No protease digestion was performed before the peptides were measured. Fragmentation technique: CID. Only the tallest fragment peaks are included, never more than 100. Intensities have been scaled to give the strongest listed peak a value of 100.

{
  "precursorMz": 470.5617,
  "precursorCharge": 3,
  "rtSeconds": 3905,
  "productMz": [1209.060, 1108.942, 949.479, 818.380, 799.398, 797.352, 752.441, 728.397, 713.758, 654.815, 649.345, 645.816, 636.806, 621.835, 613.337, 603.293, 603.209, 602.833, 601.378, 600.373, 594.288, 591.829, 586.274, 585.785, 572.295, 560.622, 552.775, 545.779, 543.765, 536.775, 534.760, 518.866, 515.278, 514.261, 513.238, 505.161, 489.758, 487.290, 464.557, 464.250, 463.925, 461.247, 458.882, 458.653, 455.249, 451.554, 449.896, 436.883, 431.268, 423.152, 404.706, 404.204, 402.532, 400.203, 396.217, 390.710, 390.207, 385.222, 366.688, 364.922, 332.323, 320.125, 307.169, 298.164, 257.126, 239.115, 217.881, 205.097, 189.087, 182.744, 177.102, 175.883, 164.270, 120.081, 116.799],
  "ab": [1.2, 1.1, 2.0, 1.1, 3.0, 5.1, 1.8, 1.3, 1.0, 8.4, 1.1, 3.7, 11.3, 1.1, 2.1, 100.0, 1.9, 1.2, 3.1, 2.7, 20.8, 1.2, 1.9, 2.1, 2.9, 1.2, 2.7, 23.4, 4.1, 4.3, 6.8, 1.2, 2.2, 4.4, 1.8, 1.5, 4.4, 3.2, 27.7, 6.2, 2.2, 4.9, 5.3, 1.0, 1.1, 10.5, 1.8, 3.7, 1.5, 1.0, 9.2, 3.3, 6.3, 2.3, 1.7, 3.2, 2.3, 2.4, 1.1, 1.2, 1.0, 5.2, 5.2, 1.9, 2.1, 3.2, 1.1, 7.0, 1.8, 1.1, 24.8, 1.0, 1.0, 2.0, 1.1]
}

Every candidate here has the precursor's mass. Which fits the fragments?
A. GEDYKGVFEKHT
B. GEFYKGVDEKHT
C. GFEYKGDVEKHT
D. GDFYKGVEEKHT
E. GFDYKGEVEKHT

E, i.e. GFDYKGEVEKHT. Totals of matched b and y ions: 5 for A, 5 for B, 10 for C, 10 for D and 15 for E.

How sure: near certain
Annotated peaks:
603.293: y10²⁺
464.557: precursor-H2O³⁺
177.102: a2
545.779: y9²⁺
594.288: y10-H2O²⁺
636.806: b11-H2O²⁺
451.554: y11³⁺
205.097: b2
402.532: y10³⁺
464.250: y8²⁺
307.169: y5²⁺
320.125: b3
797.352: b7
514.261: y4
536.775: y9-H2O²⁺
645.816: b11²⁺
239.115: y2-H2O
799.398: y7
385.222: y3
400.203: y7²⁺
613.337: y5
257.126: y2
120.081: imm. F
298.164: y5-H2O²⁺
513.238: b9²⁺
455.249: y8-H2O²⁺